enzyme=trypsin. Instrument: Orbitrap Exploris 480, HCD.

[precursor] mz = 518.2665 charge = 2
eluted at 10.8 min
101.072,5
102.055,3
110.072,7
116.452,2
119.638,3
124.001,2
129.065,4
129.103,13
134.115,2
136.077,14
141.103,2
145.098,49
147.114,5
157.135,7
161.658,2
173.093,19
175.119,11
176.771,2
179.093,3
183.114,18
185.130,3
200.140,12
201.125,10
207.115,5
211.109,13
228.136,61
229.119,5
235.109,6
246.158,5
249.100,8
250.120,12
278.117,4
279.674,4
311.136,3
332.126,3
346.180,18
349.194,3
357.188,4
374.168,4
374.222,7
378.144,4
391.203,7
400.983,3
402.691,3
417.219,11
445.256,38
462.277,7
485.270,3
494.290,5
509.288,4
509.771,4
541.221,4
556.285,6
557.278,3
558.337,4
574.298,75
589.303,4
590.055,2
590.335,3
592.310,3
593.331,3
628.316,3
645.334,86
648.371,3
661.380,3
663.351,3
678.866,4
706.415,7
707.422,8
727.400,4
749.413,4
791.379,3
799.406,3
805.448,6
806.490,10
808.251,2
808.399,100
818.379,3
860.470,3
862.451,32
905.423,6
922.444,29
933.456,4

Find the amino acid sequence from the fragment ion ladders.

The 2+ precursor at m/z 518.2665 corresponds to a neutral mass of 1034.518 Da.

Here is the y series, read from the C-terminus and starting from water plus a proton (19.018):
y1 175.119: +156.101 = R
y2 246.158: +71.039 = A
y3 374.222: +128.064 = Q
y4 445.256: +71.034 = A
y5 574.298: +129.042 = E
y6 645.334: +71.036 = A
y7 808.399: +163.065 = Y
y8 922.444: +114.045 = N
Whole peptide (MH+) minus the last y ion: 113.08 = L/I

b series, read from the N-terminus, starting from a proton (1.007):
b2 228.136: +227.129 = a gap, perhaps A + R, or L/I + N, or Q + V
b3 391.203: +163.067 = Y

Answer: the peptide is LNYAEAQAR, with calculated mass 1034.515 Da. The ladders do not distinguish L from I.

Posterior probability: 99%
Fragment matches: 101.07 [Imm-Q], 102.06 [Imm-E], 136.08 [Imm-Y], 175.12 [y1], 200.14 [a2], 207.12 [internal YA-CO], 211.11 [b2-NH3], 228.14 [b2], 235.11 [internal YA], 246.16 [y2], 250.12 [internal NY-CO], 278.12 [internal NY], 357.19 [y3-NH3], 374.17 [b3-NH3], 374.22 [y3], 391.20 [b3], 445.26 [y4], 556.29 [y5-H2O], 557.28 [y5-NH3], 574.30 [y5], 628.32 [y6-NH3], 645.33 [y6], 791.38 [y7-NH3], 808.40 [y7], 905.42 [y8-NH3], 922.44 [y8]
Apparently also in the isolation window: TAGGSAQLMAK, 2+, precursor 517.77. Ions: 147.11 [y1], 173.09 [b2], 349.19 [y3], 462.28 [y4], 590.34 [y5], 862.45 [y9]